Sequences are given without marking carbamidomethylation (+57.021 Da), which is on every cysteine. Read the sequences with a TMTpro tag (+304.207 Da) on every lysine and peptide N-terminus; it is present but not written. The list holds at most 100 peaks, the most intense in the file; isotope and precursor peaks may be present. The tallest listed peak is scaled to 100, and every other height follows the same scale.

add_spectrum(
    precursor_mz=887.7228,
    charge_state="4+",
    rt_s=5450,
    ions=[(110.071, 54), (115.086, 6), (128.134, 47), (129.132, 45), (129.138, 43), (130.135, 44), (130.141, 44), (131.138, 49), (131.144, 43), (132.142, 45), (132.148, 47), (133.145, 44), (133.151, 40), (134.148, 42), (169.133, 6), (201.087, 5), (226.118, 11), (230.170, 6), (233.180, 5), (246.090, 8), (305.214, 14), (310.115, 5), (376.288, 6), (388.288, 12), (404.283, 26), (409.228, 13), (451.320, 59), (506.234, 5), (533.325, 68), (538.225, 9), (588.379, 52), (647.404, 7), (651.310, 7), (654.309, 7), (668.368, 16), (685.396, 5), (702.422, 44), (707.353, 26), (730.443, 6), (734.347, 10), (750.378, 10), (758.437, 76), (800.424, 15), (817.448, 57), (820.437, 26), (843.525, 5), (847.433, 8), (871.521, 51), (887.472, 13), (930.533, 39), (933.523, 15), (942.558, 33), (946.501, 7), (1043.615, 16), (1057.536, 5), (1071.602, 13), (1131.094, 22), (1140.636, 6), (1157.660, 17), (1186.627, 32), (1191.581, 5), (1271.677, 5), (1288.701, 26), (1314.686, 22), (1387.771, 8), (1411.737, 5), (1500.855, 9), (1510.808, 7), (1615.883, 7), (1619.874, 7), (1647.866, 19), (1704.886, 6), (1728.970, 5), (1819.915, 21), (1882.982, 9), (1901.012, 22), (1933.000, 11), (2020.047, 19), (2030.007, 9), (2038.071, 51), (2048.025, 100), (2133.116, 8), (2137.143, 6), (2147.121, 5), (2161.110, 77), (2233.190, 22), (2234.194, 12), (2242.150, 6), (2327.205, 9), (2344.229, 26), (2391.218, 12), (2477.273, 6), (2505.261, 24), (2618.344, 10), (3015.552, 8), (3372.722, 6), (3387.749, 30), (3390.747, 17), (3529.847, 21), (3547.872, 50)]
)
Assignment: VEPQLAEDQPVHGDIDLVMNLIDNHK
Confidence in the match: secure, 99%
Alternatives: none
PTMs: only the fixed ones | Chemical formula: C143[13C]14H253N37[15N]4O49S | Error: -0.5 ppm | Measured neutral mass: 3546.862 Da | Residues the ladder does not order: P3-Q4
Fragment assignments: 451.320 y1, 588.379 y2, 702.422 y3, 817.448 y4, 409.228 y4^2, 930.533 y5, 1043.615 y6, 1157.660 y7, 1288.701 y8, 1387.771 y9, 1500.855 y10, 1615.883 y11, 1728.970 y12, 1901.012 y14, 2038.071 y15, 2137.143 y16, 2477.273 y19, 3015.552 y24, 404.283 b1, 533.325 b2, 758.437 b4, 871.521 b5, 942.558 b6, 1071.602 b7, 1186.627 b8, 1314.686 b9, 1411.737 b10, 1510.808 b11, 1647.866 b12, 1704.886 b13, 1819.915 b14, 1933.000 b15, 2048.025 b16, 2161.110 b17, 2391.218 b19, 2505.261 b20, 2618.344 b21, 685.396 y3-17, 800.424 y4-17, 1140.636 y7-17, 1271.677 y8-17, 2020.047 y15-18, 2344.229 y18-18, 2030.007 b16-18, 2242.150 b18-18, 376.288 a1, 730.443 a4, 843.525 a5, 1619.874 a12, 2133.116 a17, 3547.872 p, 201.087 AE internal, 226.118 PQ internal, 246.090 MN internal, 310.115 HGD internal, 506.234 PVHGD internal, 654.309 PQLAED internal, 110.071 imm(H), 305.214 cleaved tag, 128.134 tag reporter, 129.132 tag reporter, 129.138 tag reporter, 130.135 tag reporter, 130.141 tag reporter, 131.138 tag reporter, 131.144 tag reporter, 132.142 tag reporter, 132.148 tag reporter, 133.145 tag reporter, 133.151 tag reporter, 134.148 tag reporter

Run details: Species: Rattus norvegicus. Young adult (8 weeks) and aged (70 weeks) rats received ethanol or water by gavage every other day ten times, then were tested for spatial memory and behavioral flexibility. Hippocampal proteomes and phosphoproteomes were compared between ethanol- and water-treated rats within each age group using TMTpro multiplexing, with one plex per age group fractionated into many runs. Sample conditions: material: hippocampus; time: aged (70 weeks old at start); tmt mix: ethanol gavage and water gavage rats; fraction: 20. The peptides result from digestion with trypsin. Run on Q Exactive HF.